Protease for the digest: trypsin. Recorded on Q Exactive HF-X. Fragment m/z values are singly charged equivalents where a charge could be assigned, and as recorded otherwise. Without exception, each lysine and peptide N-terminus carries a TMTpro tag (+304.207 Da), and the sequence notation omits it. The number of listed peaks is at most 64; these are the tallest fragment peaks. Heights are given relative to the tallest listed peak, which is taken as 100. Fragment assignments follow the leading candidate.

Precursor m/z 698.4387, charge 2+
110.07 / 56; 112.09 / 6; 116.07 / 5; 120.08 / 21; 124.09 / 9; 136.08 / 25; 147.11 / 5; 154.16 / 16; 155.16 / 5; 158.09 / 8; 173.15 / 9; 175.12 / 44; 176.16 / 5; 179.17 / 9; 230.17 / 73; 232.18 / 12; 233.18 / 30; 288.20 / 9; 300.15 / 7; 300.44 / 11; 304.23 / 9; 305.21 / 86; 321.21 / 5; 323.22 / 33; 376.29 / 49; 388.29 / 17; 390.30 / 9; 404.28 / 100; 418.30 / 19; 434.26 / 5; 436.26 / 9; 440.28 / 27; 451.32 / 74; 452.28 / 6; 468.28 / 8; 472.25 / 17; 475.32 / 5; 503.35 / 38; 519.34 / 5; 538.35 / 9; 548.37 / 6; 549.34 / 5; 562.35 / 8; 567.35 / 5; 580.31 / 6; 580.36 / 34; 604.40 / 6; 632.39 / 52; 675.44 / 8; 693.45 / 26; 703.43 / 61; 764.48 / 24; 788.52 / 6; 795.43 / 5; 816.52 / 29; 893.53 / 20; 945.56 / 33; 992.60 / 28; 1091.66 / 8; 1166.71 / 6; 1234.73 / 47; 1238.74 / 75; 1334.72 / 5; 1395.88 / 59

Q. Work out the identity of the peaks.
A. 451.32 y(1) +K; 580.36 y(2) +E; 693.45 y(3) +L; 764.48 y(4) +A; 893.53 y(5) +E; 992.60 y(6) +V; 404.28 b(1) +V; 503.35 b(2) +V; 632.39 b(3) +E; 703.43 b(4) +A; 816.52 b(5) +L; 945.56 b(6) +E; 562.35 y(2)-H2O; 675.44 y(3)-H2O; 376.29 a(1); 604.40 a(3); 788.52 a(5); 300.15 int VEA; 305.21 whole tag

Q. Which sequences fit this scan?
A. VVEALEK
Reliability: very likely, 85%
Other possibilities: VVEAIEK (long shot, 15%)
Mass alone cannot separate the I and L versions.

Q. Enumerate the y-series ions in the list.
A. y1, y2, y3, y4, y5 and y6.

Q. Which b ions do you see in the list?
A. b1, b2, b3, b4, b5 and b6.

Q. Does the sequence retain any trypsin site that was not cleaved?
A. None present.

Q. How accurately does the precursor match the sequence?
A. The error is -0.1 ppm, given a calculated m/z of 698.4388.